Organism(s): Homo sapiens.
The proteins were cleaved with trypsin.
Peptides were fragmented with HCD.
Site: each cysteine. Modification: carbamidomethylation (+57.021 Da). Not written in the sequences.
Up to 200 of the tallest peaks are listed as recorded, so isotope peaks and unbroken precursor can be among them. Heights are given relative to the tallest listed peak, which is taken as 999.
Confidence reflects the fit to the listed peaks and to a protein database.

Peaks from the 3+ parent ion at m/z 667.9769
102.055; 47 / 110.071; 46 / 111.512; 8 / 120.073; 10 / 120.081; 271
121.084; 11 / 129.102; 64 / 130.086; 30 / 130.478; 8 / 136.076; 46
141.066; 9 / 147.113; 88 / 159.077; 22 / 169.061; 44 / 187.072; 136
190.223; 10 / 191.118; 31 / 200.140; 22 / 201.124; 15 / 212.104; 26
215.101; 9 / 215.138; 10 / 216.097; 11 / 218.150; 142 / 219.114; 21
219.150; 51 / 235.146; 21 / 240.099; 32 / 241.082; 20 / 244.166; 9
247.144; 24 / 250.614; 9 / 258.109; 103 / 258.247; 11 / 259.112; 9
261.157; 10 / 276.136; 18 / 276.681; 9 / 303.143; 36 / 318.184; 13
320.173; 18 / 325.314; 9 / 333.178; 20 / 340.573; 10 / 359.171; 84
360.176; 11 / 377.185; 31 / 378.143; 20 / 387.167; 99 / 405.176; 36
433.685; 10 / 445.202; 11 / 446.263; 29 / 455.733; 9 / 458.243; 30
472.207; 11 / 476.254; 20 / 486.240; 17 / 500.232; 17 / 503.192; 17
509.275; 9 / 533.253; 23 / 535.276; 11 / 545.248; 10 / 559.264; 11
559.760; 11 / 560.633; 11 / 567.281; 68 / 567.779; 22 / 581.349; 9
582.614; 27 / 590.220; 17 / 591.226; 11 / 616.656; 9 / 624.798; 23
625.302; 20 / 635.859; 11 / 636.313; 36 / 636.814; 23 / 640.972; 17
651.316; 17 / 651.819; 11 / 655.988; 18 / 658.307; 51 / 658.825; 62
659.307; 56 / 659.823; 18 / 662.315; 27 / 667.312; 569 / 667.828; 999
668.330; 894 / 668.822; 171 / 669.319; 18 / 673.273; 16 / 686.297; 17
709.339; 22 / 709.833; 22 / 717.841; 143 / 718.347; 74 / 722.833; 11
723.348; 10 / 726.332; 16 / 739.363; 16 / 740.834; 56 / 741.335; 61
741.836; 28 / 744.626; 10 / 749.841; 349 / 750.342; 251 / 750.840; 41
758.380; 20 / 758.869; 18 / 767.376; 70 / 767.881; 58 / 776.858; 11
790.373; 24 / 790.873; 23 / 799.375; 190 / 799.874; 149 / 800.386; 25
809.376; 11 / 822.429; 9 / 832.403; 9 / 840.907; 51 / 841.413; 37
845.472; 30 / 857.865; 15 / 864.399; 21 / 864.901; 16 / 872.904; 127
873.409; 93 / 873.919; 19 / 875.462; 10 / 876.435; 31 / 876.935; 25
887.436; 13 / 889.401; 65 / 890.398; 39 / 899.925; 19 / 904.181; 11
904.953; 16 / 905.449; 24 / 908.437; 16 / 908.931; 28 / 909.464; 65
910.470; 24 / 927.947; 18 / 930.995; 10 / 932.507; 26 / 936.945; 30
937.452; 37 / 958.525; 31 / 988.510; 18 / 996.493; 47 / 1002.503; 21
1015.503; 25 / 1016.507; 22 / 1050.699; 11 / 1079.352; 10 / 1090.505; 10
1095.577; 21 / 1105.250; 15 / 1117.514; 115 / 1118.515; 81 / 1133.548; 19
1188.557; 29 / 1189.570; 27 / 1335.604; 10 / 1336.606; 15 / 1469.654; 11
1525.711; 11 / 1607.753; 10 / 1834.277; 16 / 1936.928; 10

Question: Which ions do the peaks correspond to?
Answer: 147.113 = y1; 261.157 = y2; 509.275 = y4; 909.464 = y7; 996.493 = y8; 1133.548 = y9; 567.281 = y9++; 624.798 = y10++; 1335.604 = y11; 749.841 = y12++; 799.375 = y13++; 872.904 = y14++; 908.437 = y15++; 936.945 = y16++; 187.072 = b2; 258.109 = b3; 405.176 = b4; 129.102 = y1-H2O; 130.086 = y1-NH3; 659.307 = y11-H2O++; 717.841 = y12-CH4SO++; 740.834 = y12-H2O++; 741.335 = y12-NH3++; 767.376 = y13-CH4SO++; 790.373 = y13-H2O++; 840.907 = y14-CH4SO++; 864.399 = y14-NH3++; 876.435 = y15-CH4SO++; 899.925 = y15-NH3++; 927.947 = y16-H2O++; 169.061 = b2-H2O; 240.099 = b3-H2O; 387.167 = b4-H2O; 486.240 = b5-H2O; 102.055 = a1; 159.077 = a2; 377.185 = a4; 191.118 = int. AF-CO; 219.114 = int. AF; 219.150 = int. FV-CO; 247.144 = int. FV; 276.136 = int. GAF; 318.184 = int. AFV; 503.192 = int. YSDH; 110.071 = imm H; 120.081 = imm F; 136.076 = imm Y; 121.084 = imm F isotope; 259.112 = b3 isotope; 567.779 = y9++ isotope; 625.302 = y10++ isotope; 718.347 = y12-CH4SO++ isotope; 741.836 = y12-NH3++ isotope; 750.342 = y12++ isotope; 750.840 = y12++ 2nd isotope; 767.881 = y13-CH4SO++ isotope; 790.873 = y13-H2O++ isotope; 799.874 = y13++ isotope; 841.413 = y14-CH4SO++ isotope; 864.901 = y14-NH3++ isotope; 873.409 = y14++ isotope; 873.919 = y14++ 2nd isotope; 876.935 = y15-CH4SO++ isotope; 908.931 = y15++ isotope; 910.470 = y7 isotope; 937.452 = y16++ isotope; 1336.606 = y11 isotope

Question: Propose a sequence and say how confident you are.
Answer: EGAFVYSDHSPM(ox)RTFNK
Probability: 0.99

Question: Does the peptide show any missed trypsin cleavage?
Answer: Yes: after R13 (1 in all).

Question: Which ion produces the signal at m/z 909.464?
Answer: m/z 909.464 is labelled y7, which refers to the last 7 residues (PMRTFNK), charge 1+.

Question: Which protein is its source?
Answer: Collectin-11 (COLEC11, Q9BWP8), residues 211 to 227.